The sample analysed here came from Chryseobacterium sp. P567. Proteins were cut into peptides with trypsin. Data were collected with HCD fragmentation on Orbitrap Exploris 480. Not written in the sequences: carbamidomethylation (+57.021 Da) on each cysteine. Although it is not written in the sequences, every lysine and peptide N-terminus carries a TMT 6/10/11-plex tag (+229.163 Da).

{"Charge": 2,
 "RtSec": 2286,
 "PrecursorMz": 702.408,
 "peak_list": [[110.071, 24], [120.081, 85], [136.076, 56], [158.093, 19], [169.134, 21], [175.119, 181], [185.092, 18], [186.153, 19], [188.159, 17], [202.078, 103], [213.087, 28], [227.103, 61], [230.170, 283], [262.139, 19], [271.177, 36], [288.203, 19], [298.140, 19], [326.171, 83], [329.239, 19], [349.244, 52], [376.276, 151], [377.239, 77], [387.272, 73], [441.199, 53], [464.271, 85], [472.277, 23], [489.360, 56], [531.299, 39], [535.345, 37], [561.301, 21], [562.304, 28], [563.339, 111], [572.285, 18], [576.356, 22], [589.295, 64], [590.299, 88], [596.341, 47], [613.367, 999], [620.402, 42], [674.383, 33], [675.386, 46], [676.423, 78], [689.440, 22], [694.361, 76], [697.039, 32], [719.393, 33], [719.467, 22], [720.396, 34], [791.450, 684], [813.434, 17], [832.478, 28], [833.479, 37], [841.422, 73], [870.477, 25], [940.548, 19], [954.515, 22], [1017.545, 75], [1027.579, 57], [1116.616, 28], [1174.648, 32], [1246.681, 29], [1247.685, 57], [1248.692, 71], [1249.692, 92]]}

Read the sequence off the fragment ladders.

The uncharged mass of the precursor at m/z 702.408 (2+) is 1402.801 Da.

With water plus a proton (19.018) as the starting point, the y ladder from the C-terminus reads:
y1 175.119: +156.101 = R
y2 288.203: +113.084 = L/I
y3 387.272: +99.069 = V
y5 613.367: +226.095 = perhaps E + P (order unknown)
y 940.548: +327.181 = an unread stretch
y 1027.579: +87.031 = S
Intact peptide (MH+) less the final y ion: 376.23 = F with the terminal +229.16

The b series goes from the N-terminus, and its starting value is a proton (1.007):
b1 377.239: +376.232 = F with the terminal +229.16
b2 464.271: +87.032 = S
b3 563.339: +99.068 = V
b4 676.423: +113.084 = L/I
b5 791.450: +115.027 = D
b7 1017.545: +226.095 = perhaps E + P (order unknown)
b8 1116.616: +99.071 = V
Taking water and the last b ion from MH+ leaves 269.18 = perhaps L/I + R (order unknown)

These singly charged ions give only part of the sequence: FSVLD<226.095>VLR. Any L could be I.

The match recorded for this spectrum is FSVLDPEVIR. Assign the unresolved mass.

Gap 226.095 -> PE (226.095)
Whole peptide: calculated 1402.802 Da, measured 1402.801.

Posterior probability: 0.99
Fragment matches: y5 at 613.367 | b5 at 791.450 | intact tag at 230.170 | y1 at 175.119 | b3 at 563.339 | imm F at 120.081 | b2 at 464.271 | int. LDP at 326.171 | b4 at 676.423 | b1 at 377.239 | b7 at 1017.545 | y3 at 387.272 | int. PE at 227.103 | y9 at 1027.579 | int. DPEV at 441.199 | a1 at 349.244 | y5-NH3 at 596.341 | a3 at 535.345 | y2-NH3 at 271.177 | int. DP at 213.087 | b8 at 1116.616 | y1-NH3 at 158.093 | y8 at 940.548 | y2 at 288.203 | int. DP-CO at 185.092